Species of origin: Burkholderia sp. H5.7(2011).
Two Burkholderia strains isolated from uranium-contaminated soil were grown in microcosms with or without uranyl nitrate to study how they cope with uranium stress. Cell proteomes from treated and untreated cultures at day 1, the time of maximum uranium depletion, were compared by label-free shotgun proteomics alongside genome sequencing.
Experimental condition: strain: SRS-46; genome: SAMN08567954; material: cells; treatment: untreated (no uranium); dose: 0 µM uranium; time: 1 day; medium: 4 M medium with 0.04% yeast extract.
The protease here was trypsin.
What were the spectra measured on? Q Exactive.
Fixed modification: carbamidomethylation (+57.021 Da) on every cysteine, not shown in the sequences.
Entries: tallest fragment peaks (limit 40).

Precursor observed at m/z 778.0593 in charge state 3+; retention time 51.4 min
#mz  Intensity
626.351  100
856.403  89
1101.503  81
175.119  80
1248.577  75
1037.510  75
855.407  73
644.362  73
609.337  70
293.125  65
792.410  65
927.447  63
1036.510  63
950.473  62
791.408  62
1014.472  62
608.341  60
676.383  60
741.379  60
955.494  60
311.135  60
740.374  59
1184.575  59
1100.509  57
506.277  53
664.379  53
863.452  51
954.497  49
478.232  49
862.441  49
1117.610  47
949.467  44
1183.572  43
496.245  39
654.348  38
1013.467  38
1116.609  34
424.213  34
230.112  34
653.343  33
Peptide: QTVTTLPGSSIFSSADSFAM[Oxidation]IR - 90%
Mods: oxidation on M20
Precursor error: +6.2 ppm
Matched intensity: 46%
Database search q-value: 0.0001
Order not shown by the fragments: Q1-T2, V3-L6, P7-F12, S14-A15, A19-I21
Ions assigned: 175.12: y1, 506.28: y4, 653.34: y5, 740.37: y6, 855.41: y7, 1013.47: y9, 1100.51: y10, 230.11: b2, 644.36: b6, 676.38: y6-CH4SO, 791.41: y7-CH4SO, 862.44: y8-CH4SO, 1036.51: y10-CH4SO, 1183.57: y11-CH4SO, 626.35: b6-H2O, 954.50: b10-H2O, 1037.51: y10-CH4SO M+1, 1184.58: y11-CH4SO M+1